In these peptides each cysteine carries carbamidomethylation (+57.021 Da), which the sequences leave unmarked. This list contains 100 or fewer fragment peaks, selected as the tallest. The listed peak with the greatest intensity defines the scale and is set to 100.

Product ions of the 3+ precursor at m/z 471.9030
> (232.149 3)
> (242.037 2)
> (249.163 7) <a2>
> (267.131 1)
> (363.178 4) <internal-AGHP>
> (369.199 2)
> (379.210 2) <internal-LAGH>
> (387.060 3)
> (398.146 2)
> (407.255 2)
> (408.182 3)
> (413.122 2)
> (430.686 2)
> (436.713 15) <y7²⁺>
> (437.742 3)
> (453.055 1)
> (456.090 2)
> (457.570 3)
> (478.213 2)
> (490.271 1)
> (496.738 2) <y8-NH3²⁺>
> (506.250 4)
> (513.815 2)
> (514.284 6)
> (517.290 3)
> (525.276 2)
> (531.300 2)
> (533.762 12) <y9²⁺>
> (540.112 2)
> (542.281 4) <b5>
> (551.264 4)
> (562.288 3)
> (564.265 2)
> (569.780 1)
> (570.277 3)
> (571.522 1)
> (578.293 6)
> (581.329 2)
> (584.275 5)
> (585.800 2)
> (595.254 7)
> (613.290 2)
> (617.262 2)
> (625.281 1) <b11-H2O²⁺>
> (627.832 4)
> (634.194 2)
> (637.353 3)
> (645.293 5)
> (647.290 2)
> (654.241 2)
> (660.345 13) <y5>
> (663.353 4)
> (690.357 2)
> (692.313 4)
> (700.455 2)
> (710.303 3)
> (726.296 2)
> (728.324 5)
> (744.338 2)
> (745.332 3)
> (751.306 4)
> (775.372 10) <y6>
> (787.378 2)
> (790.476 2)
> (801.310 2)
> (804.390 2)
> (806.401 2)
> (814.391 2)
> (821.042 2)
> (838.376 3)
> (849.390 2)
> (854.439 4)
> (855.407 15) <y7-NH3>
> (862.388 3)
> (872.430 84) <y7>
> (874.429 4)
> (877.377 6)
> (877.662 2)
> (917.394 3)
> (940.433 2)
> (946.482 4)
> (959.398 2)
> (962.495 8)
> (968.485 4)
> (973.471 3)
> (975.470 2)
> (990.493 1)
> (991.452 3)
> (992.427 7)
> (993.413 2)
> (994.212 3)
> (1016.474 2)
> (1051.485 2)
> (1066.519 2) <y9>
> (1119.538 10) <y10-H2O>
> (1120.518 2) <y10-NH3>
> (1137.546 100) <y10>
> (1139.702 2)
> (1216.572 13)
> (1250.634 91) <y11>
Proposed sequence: YLAGHPDVNWNK (confidence 98%)
Elemental formula: C65H92N18O18
Matched intensity: 61%
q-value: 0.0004
Protein: Uncharacterized protein (L914_12134, W2N2Q7)
Location: 40-51

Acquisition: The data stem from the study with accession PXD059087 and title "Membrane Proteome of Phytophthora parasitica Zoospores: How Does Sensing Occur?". organism=Phytophthora nicotianae. The sample: material: zoospore flagella membrane fraction; time: zoospore stage; medium: V8 liquid medium, then 2% water agar for 7 days, zoospores released in water; extract: membrane-enriched (Mem-PER), SDS-PAGE gel band in-gel tryptic digest. Peptides were generated by digestion with trypsin. Instrument | timsTOF Pro.